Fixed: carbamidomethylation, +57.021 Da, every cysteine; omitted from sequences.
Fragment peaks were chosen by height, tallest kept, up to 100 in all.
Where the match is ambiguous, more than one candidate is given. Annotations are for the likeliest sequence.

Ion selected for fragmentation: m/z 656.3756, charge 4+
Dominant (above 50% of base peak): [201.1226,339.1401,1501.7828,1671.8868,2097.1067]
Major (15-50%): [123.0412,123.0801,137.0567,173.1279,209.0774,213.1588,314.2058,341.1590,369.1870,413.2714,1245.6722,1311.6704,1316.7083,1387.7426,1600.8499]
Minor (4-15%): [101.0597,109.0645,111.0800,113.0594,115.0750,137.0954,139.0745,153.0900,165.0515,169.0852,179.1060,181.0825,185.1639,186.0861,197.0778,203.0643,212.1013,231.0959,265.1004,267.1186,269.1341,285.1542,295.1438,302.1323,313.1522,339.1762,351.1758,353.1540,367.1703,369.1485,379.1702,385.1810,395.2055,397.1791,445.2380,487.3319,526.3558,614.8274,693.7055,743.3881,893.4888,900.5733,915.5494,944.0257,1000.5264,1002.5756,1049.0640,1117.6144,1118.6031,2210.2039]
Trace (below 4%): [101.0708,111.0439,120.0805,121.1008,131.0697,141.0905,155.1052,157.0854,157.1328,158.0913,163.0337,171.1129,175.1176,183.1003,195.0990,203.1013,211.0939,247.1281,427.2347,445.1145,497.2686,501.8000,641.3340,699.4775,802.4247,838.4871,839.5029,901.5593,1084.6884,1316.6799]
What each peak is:
y1 +R 175.1176
y4 +AKL 487.3319
y6 +LV 699.4775
y8 +TD 915.5494
y9 +S 1002.5756
y9^2+ 501.8000
y10 +D 1117.6144
y11 +Q 1245.6722
y12 +A 1316.7083
y13 +A 1387.7426
y14 +N 1501.7828
y15 +V 1600.8499
y16 +A 1671.8868
y19^2+ +NTL 1000.5264
y20 +P 2097.1067
y20^2+ 1049.0640
y21 +I 2210.2039
b2 +SL 201.1226
b3 +L 314.2058
b4 +V 413.2714
b5 +I 526.3558
b8 +PNT 838.4871
y1-NH3 158.0913
y11-NH3^2+ 614.8274
a2 173.1279
int(AV) 171.1129
int(LV-CO) 185.1639
int(NA) 186.0861
int(DS) 203.0643
int(PN) 212.1013
int(LV) 213.1588
int(AVN) 285.1542
int(NAAQ) 385.1810
int(PNTLA) 497.2686
immonium Q 101.0708
Best candidate: SLLVIPNTLAVNAAQDSTDLVAKLR (confident)
PTMs: none | Chemical formula: C115H200N32O37 | Intensity explained: 50% | Cleavages seen: 18 of 24 | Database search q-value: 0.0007 | Precursor neutral mass: 2621.473 Da | Residues the ladder does not order: S1-L2, N7-T8, T18-D19, L20-V21, A22-L24

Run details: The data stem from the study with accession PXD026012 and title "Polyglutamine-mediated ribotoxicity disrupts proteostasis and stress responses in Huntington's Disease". Species in the dataset: Homo sapiens and Mus musculus. Experimental condition: method: HCD, Orbitrap MS/MS peak list (MaxQuant). Cleavage enzyme: trypsin. Multiply charged fragments may be listed at their singly charged m/z, since the data were charge-deconvoluted.